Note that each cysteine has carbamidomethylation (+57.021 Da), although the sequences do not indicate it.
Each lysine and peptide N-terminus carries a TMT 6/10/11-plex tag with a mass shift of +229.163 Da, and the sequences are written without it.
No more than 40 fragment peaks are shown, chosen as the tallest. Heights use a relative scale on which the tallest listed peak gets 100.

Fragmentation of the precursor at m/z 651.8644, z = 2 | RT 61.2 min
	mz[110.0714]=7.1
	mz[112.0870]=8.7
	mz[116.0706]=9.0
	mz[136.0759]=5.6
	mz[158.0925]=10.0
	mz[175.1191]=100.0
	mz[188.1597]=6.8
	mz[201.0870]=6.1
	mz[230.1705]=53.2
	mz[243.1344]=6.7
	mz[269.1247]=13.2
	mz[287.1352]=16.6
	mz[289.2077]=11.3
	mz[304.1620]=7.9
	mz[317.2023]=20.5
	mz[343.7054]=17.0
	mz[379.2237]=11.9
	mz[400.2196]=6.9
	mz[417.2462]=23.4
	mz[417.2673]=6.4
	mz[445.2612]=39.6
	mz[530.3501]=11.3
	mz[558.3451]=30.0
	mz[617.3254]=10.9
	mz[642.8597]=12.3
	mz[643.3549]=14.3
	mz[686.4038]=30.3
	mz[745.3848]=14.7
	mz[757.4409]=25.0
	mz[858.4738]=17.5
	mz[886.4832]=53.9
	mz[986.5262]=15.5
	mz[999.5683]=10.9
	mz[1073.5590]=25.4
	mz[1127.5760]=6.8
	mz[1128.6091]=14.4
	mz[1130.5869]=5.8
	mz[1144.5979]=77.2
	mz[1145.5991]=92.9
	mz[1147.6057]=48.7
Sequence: SQIQAEIER - 99%
Modifications: only the fixed ones
Chemical formula: C52[13C]4H96N15[15N]O19
Precursor error: +0.0 ppm
Measured neutral mass: 1301.714 Da
Order not fixed by the main ion series: none
Identified fragments: 175.12 y1, 304.16 y2, 417.25 y3, 617.33 y5, 745.38 y6, 858.47 y7, 986.53 y8, 317.20 b1, 445.26 b2, 558.35 b3, 686.40 b4, 757.44 b5, 886.48 b6, 999.57 b7, 1128.61 b8, 158.09 y1-17, 287.14 y2-17, 400.22 y3-17, 289.21 a1, 417.27 a2, 530.35 a3, 642.86 precursor-18^2, 643.35 precursor-17^2, 201.09 internal-AE, 243.13 internal-EI, 112.09 immonium R-17, 230.17 intact tag

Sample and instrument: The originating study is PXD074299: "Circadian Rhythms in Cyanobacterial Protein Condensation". This one is from Synechococcus elongatus PCC 7942 = FACHB-805. Sample conditions: strain: PCC 7942; time: dawn; extract: insoluble pellet fraction. Proteolytic enzyme: trypsin. The measurements used Orbitrap Fusion Lumos as the mass spectrometer and HCD for fragmentation.